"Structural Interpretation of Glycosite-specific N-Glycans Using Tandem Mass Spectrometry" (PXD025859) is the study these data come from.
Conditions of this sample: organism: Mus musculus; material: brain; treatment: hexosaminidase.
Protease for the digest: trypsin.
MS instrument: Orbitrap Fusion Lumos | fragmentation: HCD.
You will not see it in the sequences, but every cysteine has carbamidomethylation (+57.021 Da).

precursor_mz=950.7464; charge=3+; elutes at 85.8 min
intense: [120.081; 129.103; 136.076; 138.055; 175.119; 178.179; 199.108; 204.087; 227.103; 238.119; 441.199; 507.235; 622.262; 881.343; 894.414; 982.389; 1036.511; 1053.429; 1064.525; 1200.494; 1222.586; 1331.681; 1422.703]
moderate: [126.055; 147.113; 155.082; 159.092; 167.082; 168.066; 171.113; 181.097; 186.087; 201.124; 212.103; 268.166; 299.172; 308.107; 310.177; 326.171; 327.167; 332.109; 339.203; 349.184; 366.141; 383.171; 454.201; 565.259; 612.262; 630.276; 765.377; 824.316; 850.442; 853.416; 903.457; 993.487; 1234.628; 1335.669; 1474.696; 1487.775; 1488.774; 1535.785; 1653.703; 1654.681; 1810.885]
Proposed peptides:
#1 ESDINAICFFPNGNAFATGSDDATCR, probable
Modifications: only the fixed ones | Formula: C119H176N34O44S2 | Bond coverage: 11 of 25 | Specificity: one end was not made by the enzyme | Order not fixed by the main ion series: E1-D3, I4-A6, I7-F10, P11-A15, S20-D21, A23-C25
Fragment annotation:
- y9, 982.389
- y10, 1053.429
- y8, 881.343
- F immonium, 120.081
- y11, 1200.494
- y4, 507.235
- y5, 622.262
- y1, 175.119
- b6-H2O, 612.262
- int. INA, 299.172
- b3, 332.109
- y16, 1653.703
- int. PNGN, 383.171
- y7, 824.316
- b6, 630.276